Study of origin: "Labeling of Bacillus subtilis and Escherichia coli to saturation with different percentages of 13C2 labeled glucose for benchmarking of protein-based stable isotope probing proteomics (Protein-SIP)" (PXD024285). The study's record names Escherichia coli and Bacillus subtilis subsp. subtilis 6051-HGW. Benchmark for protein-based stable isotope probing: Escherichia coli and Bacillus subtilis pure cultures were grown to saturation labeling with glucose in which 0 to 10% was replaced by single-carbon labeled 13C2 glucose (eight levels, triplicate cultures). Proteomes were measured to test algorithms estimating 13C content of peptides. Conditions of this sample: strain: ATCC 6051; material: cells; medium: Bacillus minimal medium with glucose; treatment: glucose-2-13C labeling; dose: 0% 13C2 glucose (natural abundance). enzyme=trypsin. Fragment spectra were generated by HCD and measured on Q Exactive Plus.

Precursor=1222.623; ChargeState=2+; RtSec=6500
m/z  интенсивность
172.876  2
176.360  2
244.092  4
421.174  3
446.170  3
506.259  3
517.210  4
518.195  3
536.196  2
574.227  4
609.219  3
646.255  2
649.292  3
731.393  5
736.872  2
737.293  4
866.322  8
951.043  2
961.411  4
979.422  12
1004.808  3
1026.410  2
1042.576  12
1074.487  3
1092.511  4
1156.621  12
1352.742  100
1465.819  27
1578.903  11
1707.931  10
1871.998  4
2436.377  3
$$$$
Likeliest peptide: AMQDAGYEIIPVNPTIDEALGVK
Confidence: 90%
Mods: none | Molecular formula: C108H174N26O36S | Backbone bonds with an ion: 10 of 22 | Protein match: Uncharacterized protein YneT (yneT, Q45065) | Taxon: Bacillus subtilis | Order not fixed by the main ion series: A1-D4, P11-V12, P14-I16, D17-K23
Annotated peaks: QD internal (244.092); AGYE internal (421.174); b4 (446.170); b5 (517.210); b6 (574.227); y7 (731.393); b7 (737.293); b8 (866.322); b9-H2O (961.411); b9 (979.422); y10 (1042.576); b10-H2O (1074.487); b10 (1092.511); y11 (1156.621); y13 (1352.742); y14 (1465.819); y15 (1578.903); y16 (1707.931)